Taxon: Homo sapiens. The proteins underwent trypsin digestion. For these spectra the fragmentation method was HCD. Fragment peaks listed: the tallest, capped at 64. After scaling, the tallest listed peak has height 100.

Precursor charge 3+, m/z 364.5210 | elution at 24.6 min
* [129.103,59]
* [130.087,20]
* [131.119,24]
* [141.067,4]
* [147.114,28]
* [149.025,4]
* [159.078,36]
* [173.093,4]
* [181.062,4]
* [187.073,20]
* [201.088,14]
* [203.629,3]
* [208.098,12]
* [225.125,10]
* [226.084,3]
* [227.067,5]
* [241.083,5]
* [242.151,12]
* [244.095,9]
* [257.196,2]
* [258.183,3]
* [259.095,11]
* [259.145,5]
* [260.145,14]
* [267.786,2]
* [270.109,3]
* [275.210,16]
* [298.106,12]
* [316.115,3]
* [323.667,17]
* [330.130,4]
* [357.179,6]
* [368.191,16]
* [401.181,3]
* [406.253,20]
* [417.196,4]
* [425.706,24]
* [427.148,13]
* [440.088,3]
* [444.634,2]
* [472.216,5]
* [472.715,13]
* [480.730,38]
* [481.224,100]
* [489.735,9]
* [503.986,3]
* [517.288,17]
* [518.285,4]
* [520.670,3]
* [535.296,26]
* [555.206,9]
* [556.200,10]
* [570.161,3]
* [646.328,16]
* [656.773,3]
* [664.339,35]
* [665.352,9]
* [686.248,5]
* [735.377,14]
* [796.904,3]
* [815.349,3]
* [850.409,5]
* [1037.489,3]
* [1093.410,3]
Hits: {"LQDAEEMKK": "99%"}
Theoretical neutral mass: 1090.5329 Da; Matched intensity: 79%; Protein: Kinesin heavy chain isoform 5C (KIF5C, O60282); Species: Homo sapiens
Interpreted peaks:
mz,ion
129.103,y1-H2O
130.087,y1-NH3
147.114,y1
159.078,DA-CO internal
173.093,AE-CO internal
187.073,DA internal
201.088,AE internal
203.629,y3^2
225.125,b2-NH3
241.083,EE-H2O internal
242.151,b2
244.095,QD internal
258.183,y2-NH3
259.095,EE internal
259.145,y4-H2O^2
260.145,MK internal
275.210,y2
298.106,DAE-H2O internal
316.115,DAE internal
323.667,y5-H2O^2
330.130,AEE internal
357.179,b3
368.191,y6^2
406.253,y3
417.196,y7-NH3^2
425.706,y7^2
480.730,y8-H2O^2
481.224,y8-NH3^2
489.735,y8^2
517.288,y4-H2O
535.296,y4
646.328,y5-H2O
664.339,y5
735.377,y6
850.409,y7